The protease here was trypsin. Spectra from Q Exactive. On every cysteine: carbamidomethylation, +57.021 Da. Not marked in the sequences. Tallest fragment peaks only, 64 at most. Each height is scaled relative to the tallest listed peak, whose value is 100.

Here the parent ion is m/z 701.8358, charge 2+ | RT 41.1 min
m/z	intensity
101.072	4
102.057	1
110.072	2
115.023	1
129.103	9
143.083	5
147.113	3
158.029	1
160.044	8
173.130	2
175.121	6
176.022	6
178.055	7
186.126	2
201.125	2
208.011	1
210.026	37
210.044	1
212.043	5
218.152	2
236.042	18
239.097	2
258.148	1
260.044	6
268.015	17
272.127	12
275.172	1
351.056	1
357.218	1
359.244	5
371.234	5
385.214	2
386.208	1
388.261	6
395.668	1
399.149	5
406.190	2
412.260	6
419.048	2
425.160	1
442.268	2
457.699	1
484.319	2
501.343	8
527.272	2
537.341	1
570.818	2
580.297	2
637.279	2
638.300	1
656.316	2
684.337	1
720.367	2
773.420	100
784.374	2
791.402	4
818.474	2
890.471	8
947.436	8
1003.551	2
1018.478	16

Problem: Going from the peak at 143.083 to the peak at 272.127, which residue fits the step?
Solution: The separation is 129.044, consistent with glutamate (E) at residue mass 129.043.

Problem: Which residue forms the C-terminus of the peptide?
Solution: Arginine, i.e. R.

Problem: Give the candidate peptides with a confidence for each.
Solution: {"AAEIAYQESGHAR": "90%"}

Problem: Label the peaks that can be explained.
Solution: {"y9": 1018.478, "b3": 272.127, "y8": 947.436, "y1": 175.121, "b2": 143.083, "imm Q": 101.072, "y7": 784.374, "imm H": 110.072, "y6": 656.316, "b4": 385.214, "y5": 527.272, "a4": 357.218, "y6-H2O": 638.300, "imm E": 102.057}